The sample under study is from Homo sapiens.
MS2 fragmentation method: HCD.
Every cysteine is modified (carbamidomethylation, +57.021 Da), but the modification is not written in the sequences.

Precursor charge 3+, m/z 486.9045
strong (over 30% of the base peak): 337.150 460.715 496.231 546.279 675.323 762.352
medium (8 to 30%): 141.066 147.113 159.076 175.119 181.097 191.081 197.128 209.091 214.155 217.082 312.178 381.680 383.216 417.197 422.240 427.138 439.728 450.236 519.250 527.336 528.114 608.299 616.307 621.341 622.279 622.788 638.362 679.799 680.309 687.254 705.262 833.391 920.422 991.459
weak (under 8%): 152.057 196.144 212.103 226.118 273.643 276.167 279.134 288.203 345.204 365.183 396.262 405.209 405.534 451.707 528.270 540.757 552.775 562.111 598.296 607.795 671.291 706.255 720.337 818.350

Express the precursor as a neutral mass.
1457.692 Da, which is the difference m/z − 1.00728 multiplied by 3.

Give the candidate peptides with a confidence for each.
EPQIASASEYAHR [confident]

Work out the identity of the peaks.
337.150 b3-H2O
762.352 y6
546.279 y4
496.231 y9++
460.715 y8++
675.323 y5
383.216 y3
209.091 b2-H2O
833.391 y7
920.422 y8
175.119 y1
159.076 int AS
381.680 y6++
991.459 y9
312.178 y2
417.197 y7++
608.299 b6-H2O
217.082 int SE
450.236 b4-H2O
141.066 int AS-H2O
226.118 int PQ
451.707 y8-H2O++
607.795 y11-H2O++
528.270 y4-H2O
552.775 y10++
273.643 y4++